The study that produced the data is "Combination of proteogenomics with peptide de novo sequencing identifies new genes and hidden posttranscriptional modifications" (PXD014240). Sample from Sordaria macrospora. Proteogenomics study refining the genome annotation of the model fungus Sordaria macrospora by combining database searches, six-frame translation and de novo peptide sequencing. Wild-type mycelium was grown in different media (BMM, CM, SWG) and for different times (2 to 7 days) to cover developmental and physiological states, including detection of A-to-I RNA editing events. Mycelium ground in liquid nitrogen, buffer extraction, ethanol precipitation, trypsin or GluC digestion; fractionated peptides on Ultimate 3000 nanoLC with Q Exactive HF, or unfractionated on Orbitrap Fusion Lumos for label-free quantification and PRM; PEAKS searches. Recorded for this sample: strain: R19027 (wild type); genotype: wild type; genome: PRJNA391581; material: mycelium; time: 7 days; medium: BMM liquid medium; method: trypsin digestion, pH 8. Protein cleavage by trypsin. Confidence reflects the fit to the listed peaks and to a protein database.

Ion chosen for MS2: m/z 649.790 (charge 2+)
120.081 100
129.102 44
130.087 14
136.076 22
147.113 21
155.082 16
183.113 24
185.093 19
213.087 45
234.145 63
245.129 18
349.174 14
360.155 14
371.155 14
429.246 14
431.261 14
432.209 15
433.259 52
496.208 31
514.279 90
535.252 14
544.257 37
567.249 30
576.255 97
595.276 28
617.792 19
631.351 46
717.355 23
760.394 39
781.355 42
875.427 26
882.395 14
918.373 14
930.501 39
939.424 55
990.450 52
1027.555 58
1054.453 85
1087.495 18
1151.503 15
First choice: FPDGTWVM[Oxidation]DSK
Posterior probability: 0.99
Share of listed intensity explained: 67%
Backbone bonds with an ion: 10 of 10
Order not shown by the fragments: none
Interpreted peaks:
imm(F)	120.081
y1-H2O	129.102
y1-NH3	130.087
y1	147.113
internal PD-CO	185.093
internal PD	213.087
y2	234.145
b2	245.129
y3	349.174
b3	360.155
internal PDGT	371.155
y4-CH4SO	432.209
y4	496.208
y10-CH4SO 2+	544.257
y10-H2O 2+	567.249
y10 2+	576.255
y5	595.276
precursor-CH4SO 2+	617.792
y6-CH4SO	717.355
y6	781.355
y8-CH4SO	875.427
y7	882.395
y8	939.424
y9-CH4SO	990.450
y9	1054.453
y10	1151.503
Probable second peptide in the scan: ISAPGLEGAIAGSR/2 at m/z 649.85, with y7 631.351, y8 760.394, y10 930.501, y11 1027.555